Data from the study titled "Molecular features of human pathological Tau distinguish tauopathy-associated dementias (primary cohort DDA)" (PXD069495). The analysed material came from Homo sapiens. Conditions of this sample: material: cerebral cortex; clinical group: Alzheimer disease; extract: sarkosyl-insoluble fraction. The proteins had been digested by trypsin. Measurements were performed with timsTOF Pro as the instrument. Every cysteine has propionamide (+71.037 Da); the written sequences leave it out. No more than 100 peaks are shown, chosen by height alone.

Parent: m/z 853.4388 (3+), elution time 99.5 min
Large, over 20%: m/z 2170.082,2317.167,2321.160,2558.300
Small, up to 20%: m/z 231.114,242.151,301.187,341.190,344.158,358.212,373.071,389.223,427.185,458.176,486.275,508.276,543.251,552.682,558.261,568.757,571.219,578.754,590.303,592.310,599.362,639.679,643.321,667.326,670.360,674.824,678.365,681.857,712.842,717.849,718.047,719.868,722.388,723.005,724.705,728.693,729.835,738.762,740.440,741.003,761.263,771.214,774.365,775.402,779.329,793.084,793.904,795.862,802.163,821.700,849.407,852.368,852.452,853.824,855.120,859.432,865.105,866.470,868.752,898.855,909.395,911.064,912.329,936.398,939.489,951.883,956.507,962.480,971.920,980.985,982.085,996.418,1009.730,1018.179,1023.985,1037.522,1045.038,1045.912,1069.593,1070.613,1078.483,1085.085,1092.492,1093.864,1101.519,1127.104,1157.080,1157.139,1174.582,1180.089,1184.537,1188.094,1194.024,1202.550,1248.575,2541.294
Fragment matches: 242.15 -> b2; 358.21 -> internal-FPI; 389.22 -> b3; 486.28 -> b4; 558.26 -> internal-PIEMS; 599.36 -> b5; 740.44 -> y6; 859.43 -> b7; 939.49 -> y8-NH3; 956.51 -> y8; 1069.59 -> y9; 2170.08 -> y18; 2317.17 -> y19; 2558.30 -> precursor
Sequences that fit:
#1 IQFPIEMSM(+15.99)PWILTDHILETK | uncertain
#2 IQFPIEM(+15.99)SMPWILTDHILETK | outside chance
Precursor neutral mass: 2557.295 Da